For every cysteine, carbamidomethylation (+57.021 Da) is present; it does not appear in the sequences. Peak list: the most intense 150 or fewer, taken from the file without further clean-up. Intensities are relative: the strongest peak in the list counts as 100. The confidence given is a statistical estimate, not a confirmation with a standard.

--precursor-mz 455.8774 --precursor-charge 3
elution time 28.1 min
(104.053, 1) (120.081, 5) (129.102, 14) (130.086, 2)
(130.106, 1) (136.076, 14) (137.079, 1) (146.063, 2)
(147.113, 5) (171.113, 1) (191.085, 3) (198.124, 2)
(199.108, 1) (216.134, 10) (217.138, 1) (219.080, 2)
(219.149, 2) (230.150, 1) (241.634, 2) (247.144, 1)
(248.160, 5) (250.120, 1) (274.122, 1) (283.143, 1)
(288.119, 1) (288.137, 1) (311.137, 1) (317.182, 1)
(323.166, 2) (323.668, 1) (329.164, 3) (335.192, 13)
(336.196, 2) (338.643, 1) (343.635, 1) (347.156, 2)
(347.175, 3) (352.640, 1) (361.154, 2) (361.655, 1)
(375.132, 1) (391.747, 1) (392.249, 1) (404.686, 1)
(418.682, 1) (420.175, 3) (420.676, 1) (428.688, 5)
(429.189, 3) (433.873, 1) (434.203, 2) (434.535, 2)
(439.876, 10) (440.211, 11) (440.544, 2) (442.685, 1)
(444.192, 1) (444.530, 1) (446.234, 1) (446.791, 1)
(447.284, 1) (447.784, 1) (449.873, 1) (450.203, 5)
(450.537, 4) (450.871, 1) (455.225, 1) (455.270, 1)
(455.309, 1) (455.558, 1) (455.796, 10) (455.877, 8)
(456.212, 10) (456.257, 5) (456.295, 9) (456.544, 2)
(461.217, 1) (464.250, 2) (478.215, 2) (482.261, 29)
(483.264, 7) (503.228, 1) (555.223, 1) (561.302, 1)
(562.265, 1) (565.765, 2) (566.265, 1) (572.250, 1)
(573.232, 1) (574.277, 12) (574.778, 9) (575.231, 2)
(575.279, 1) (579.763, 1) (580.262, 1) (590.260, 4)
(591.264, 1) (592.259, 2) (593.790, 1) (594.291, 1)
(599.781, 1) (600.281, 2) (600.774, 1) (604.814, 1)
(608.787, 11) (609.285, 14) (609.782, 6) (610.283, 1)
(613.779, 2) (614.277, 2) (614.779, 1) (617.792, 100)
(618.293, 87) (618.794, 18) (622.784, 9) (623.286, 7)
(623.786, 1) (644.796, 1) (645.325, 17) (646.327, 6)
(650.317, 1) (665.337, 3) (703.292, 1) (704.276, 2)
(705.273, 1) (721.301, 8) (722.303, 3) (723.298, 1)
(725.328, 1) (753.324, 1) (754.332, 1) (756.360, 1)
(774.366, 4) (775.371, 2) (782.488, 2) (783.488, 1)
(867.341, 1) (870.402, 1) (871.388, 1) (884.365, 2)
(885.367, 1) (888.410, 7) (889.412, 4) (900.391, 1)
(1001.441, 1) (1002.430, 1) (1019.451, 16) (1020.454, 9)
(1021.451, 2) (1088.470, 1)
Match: MSKMNEYFSTK
Confidence: firm, 99%
Runners-up: none found
Formula: C59H92N14O19S2
Error: -0.1 ppm
Observed mass: 1364.610 Da
Residues whose order the peaks leave open: none
Ions assigned:
- y1, 147.113
- y2, 248.160
- y3, 335.192
- y4, 482.261
- y4++, 241.634
- y5, 645.325
- y5++, 323.166
- y6, 774.366
- y7, 888.410
- y8, 1019.451
- y9++, 574.277
- y10++, 617.792
- b2, 219.080
- b3, 347.175
- b4, 478.215
- b5, 592.259
- b6, 721.301
- b6++, 361.154
- b7, 884.365
- b7++, 442.685
- y1-H2O, 129.102
- y1-NH3, 130.086
- y2-H2O, 230.150
- y3-H2O, 317.182
- y4-H2O, 464.250
- y6-H2O, 756.360
- y7-H2O, 870.402
- y7-NH3, 871.388
- y8-H2O, 1001.441
- y8-NH3, 1002.430
- y9-NH3++, 565.765
- y10-H2O++, 608.787
- y10-NH3++, 609.285
- b3-H2O, 329.164
- b5-NH3, 575.231
- b5-NH3++, 288.119
- b6-H2O, 703.292
- b6-NH3, 704.276
- b6-NH3++, 352.640
- b7-NH3, 867.341
- a2, 191.085
- p-H2O+++, 449.873
- p-NH3+++, 450.203
- p+++, 455.877
- internal-SK-H2O, 198.124
- internal-SK, 216.134
- internal-YF-CO, 283.143
- internal-YF, 311.137
- internal-MNE, 375.132
- internal-SKMN, 461.217
- internal-KMNE, 503.228
- imm(M), 104.053
- imm(F), 120.081
- imm(Y), 136.076
- y1-H2O iso1, 130.106
- imm(Y) iso1, 137.079
- internal-SK iso1, 217.138
- y5++ iso1, 323.668
- y3 iso1, 336.196
- b6++ iso1, 361.655
- p-NH3+++ iso1, 450.537
- p-NH3+++ iso2, 450.871
- p+++ iso1, 456.212
- p+++ iso2, 456.544
- y4 iso1, 483.264
- y9-NH3++ iso1, 566.265
- y9++ iso1, 574.778
- y9++ iso2, 575.279
- y10-NH3++ iso1, 609.782
- y10-NH3++ iso2, 610.283
- y10++ iso1, 618.293
- y10++ iso2, 618.794
- y5 iso1, 646.327
- b6-NH3 iso1, 705.273
- b6 iso1, 722.303
- y6 iso1, 775.371
- b7 iso1, 885.367
- y7 iso1, 889.412
- y8 iso1, 1020.454
- y8 iso2, 1021.451

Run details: Experimental condition: run type: standard. Precursor fragmentation: HCD. The peptides are synthetic standards.